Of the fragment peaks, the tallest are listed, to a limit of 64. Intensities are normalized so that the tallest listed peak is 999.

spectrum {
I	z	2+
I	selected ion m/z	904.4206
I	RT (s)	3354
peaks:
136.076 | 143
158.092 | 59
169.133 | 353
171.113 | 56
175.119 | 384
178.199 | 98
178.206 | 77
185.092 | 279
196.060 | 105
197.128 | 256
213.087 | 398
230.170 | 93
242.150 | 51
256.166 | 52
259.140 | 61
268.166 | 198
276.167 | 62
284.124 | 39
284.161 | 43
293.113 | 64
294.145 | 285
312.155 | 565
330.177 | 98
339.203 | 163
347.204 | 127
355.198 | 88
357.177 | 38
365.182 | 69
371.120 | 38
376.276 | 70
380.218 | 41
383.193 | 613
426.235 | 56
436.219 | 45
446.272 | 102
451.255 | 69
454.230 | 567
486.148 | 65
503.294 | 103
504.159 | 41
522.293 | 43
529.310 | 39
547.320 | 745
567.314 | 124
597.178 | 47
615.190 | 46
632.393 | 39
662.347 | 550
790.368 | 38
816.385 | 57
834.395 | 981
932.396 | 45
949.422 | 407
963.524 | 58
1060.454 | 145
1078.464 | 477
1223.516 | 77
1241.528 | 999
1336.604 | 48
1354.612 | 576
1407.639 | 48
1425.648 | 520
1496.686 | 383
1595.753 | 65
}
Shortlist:
1) DPVAALYEDGDDTVATR (confidence 0.99)
Calculated mass: 1806.8272 Da
Error: -0.3 ppm
Share of listed intensity explained: 91%
From protein: Phosphatidylcholine-sterol acyltransferase (Lcat, P16301)
Residues: 359-375
Taxon: Mus musculus
Precursor neutral mass: 1806.827 Da
Residues the ladder does not order: D1-P2, G10-D11
Peaks accounted for: 136.076 (imm. Y); 158.092 (y1-17); 169.133 (internal PV-28); 171.113 (internal VA); 175.119 (y1); 185.092 (a2); 197.128 (internal PV); 213.087 (b2); 242.150 (internal VAA); 256.166 (internal AAL); 259.140 (y2-17); 268.166 (internal PVA); 276.167 (y2); 284.161 (a3); 293.113 (internal YE); 294.145 (b3-18); 312.155 (b3); 330.177 (y3-17); 339.203 (internal PVAA); 347.204 (y3); 355.198 (a4); 365.182 (b4-18); 383.193 (b4); 426.235 (a5); 436.219 (b5-18); 446.272 (y4); 454.230 (b5); 529.310 (y5-18); 547.320 (y5); 567.314 (b6); 662.347 (y6); 816.385 (y8-18); 834.395 (y8); 932.396 (y9-17); 949.422 (y9); 1060.454 (y10-18); 1078.464 (y10); 1223.516 (y11-18); 1241.528 (y11); 1336.604 (y12-18); 1354.612 (y12); 1407.639 (y13-18); 1425.648 (y13); 1496.686 (y14); 1595.753 (y15)

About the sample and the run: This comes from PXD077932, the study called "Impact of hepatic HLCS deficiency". The sample derives from Mus musculus. Recorded for this sample: run type: fraction series; material: liver; genotype: Hlcs floxed; time: 24 h fasted; tmt mix: eGFP-injected control and iCre-injected Hlcs liver knockout; fraction: 24. The protein sample was treated with trypsin for digestion. The spectra come from Orbitrap Fusion Lumos, and fragmentation was by HCD.